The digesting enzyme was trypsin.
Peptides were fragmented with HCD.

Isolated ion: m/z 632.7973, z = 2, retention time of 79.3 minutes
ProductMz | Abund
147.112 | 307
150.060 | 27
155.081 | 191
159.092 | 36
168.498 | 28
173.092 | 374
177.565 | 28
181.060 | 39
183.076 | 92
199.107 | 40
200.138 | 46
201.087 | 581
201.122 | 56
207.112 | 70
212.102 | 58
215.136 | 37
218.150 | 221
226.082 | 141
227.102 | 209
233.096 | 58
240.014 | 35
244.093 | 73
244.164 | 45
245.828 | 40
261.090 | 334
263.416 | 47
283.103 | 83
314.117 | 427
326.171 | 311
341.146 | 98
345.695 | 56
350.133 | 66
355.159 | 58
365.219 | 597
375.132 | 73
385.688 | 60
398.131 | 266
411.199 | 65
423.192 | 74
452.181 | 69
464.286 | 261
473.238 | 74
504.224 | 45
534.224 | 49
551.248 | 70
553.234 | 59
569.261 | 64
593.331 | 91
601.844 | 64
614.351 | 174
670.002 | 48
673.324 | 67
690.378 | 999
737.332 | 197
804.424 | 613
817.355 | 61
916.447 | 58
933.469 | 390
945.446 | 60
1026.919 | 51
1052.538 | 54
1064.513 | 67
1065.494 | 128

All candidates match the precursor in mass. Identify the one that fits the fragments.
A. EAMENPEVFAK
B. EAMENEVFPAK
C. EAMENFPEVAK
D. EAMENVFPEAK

EAMENPEVFAK (A). Matches (b and y ions) = 11 for A, 8 for B, 8 for C and 8 for D.

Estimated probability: 0.99
Marked peaks: y1 147.11, y2 218.15, y3 365.22, y4 464.29, y5 593.33, y6 690.38, y6++ 345.70, y7 804.42, y8 933.47, y9 1064.51, b2 201.09, y2-H2O 200.14, y2-NH3 201.12, y8-NH3 916.45, b2-H2O 183.08, b3-H2O 314.12, a2 173.09, int(PE-CO) 199.11, int(NP) 212.10, int(EN-H2O) 226.08, int(PE) 227.10, int(ME-CO) 233.10, int(EN) 244.09, int(ME) 261.09, int(PEV) 326.17, int(ENP) 341.15, int(MEN) 375.13, int(PEVF) 473.24